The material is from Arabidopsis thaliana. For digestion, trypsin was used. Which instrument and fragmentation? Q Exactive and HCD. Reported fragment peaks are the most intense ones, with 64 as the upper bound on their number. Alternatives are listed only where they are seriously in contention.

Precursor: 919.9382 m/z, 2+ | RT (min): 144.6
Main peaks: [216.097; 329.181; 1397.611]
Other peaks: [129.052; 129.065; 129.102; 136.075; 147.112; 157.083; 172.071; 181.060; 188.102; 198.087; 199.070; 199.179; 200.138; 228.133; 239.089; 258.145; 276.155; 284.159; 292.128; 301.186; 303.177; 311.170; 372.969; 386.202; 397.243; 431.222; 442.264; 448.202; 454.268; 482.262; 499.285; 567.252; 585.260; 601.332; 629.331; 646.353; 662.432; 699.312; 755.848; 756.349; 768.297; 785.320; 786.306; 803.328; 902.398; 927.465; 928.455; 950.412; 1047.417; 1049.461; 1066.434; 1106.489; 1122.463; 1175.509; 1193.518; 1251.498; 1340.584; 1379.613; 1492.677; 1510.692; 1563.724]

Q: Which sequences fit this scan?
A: TNILGFSGFVW(diox)HGDEK [very likely, 90%]

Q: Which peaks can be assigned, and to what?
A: 216.097 b2, 329.181 b3, 1397.611 y12, 1193.518 y10, 585.260 y5, 1510.692 y13, 1106.489 y9, 258.145 y2-H2O, 448.202 y4, 786.306 y6-NH3, 276.155 y2, 1340.584 y11, 803.328 y6, 902.398 y7, 301.186 a3, 129.102 y1-H2O, 756.349 y13++ 13C, 785.320 y6-H2O, 442.264 b4, 1049.461 y8, 699.312 y12++, 755.848 y13++, 1175.509 y10-H2O, 499.285 b5, 200.138 internal-NI-CO, 198.087 b2-H2O, 228.133 internal-NI, 311.170 b3-H2O, 567.252 y5-H2O, 292.128 internal-GFS, 482.262 b5-NH3, 629.331 b6-NH3, 1563.724 b14, 646.353 b6, 188.102 a2, 1492.677 y13-H2O, 147.112 y1, 199.070 b2-NH3

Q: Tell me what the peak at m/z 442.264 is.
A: The peak at m/z 442.264 comes from b4, that is, the first 4 residues (TNIL), charge 1+.

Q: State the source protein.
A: DEK domain-containing chromatin-associated protein 3 (DEK3, Q9SUA1), residues 390 to 405; number of other genes with the same peptide: 4.

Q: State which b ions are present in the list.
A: b2, b3, b4, b5, b6 and b14.

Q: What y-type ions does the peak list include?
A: y1, y2, y4, y5, y6, y7, y8, y9, y10, y11, y12 and y13.